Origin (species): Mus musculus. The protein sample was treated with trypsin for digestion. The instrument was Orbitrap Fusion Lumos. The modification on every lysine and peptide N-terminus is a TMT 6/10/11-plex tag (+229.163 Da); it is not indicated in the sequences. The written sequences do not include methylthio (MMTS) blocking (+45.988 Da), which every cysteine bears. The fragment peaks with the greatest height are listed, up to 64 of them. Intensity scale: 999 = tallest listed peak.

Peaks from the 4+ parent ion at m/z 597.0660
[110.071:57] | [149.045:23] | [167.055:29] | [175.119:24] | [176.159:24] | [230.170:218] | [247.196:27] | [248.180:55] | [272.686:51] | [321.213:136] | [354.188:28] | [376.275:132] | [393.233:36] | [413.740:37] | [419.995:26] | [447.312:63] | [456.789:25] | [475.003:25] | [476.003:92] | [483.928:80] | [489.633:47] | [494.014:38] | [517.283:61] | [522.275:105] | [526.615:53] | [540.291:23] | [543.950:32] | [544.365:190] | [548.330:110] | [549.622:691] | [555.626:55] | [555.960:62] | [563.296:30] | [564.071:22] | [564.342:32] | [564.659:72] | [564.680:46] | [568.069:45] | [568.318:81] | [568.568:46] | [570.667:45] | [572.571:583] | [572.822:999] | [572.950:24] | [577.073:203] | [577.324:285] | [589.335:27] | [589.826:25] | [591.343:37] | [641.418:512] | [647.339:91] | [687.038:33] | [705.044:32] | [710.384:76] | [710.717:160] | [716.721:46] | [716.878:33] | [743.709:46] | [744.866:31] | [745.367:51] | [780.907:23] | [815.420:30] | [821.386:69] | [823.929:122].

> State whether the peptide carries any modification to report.
Yes, this peptide carries phosphorylation on S10.

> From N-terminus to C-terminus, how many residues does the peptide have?
14 residues long.

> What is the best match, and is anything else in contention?
1. YEPSDKDRQS(ph)PPAK, very strong, 99%

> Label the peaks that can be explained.
precursor-H3PO4^4 M+1 572.822, precursor-H3PO4^4 572.571, y4 641.418, intact tag 230.170, y3 544.365, y4^2 321.213, y1 376.275, b10-H3PO4^2 823.929, b2 522.275, b7^2 647.339, b8^3 483.928, b5 821.386, y2 447.312, b9^3 526.615, y3^2 272.686, b1 393.233, b8-NH3^2 716.878, b6^2 589.826, b9-NH3^2 780.907

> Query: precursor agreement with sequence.
The theoretical value, m/z 597.0659, yields a relative error of +0.1 ppm.